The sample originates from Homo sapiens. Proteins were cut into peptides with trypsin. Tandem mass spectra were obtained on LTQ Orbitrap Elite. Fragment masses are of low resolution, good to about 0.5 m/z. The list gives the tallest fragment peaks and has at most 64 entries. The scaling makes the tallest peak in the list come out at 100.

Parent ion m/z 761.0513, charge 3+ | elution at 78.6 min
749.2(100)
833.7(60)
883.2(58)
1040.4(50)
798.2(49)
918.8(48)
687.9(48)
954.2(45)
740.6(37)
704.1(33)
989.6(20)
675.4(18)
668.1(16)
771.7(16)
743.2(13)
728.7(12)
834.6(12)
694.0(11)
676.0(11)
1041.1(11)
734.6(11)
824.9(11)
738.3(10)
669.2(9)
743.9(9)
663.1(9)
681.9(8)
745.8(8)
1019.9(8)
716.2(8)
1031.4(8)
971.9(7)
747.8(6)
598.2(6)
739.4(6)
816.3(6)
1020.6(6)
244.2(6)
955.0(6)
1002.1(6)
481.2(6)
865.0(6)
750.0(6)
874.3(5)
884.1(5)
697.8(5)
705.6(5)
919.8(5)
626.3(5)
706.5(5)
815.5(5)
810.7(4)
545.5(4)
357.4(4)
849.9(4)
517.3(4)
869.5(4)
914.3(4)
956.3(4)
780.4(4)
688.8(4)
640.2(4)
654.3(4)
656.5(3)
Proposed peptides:
1. TTTAAAVASTGPSSRS(+79.97)PSTLLPK [tentative, 45%]
2. TTTAAAVASTGPSSRSPS(+79.97)TLLPK [speculative, 30%]
3. TTTAAAVASTGPSS(+79.97)RSPSTLLPK [speculative, 10%]
4. TTTAAAVASTGPS(+79.97)SRSPSTLLPK [speculative, 5%]
The fragments leave the site open.
Protein: Microtubule-associated protein 4 (MAP4, P27816); Protein positions: 810-832
Fragment matches, assuming the first: {"y2": 244.2, "y3": 357.4, "y12²⁺": 675.4, "y13²⁺": 704.1, "y15²⁺": 798.2, "y16²⁺": 833.7, "y17²⁺": 883.2, "y18²⁺": 918.8, "y19²⁺": 954.2, "y20²⁺": 989.6, "y21²⁺": 1040.4, "y21³⁺": 694.0, "b6": 517.3, "b21²⁺": 1019.9, "y7-NH3": 738.3, "y14-H3PO4²⁺": 705.6, "y15-H3PO4²⁺": 749.2, "y18-H3PO4²⁺": 869.5, "y14-NH3²⁺ or y14-H2O²⁺": 745.8, "parent-H3PO4³⁺": 728.7}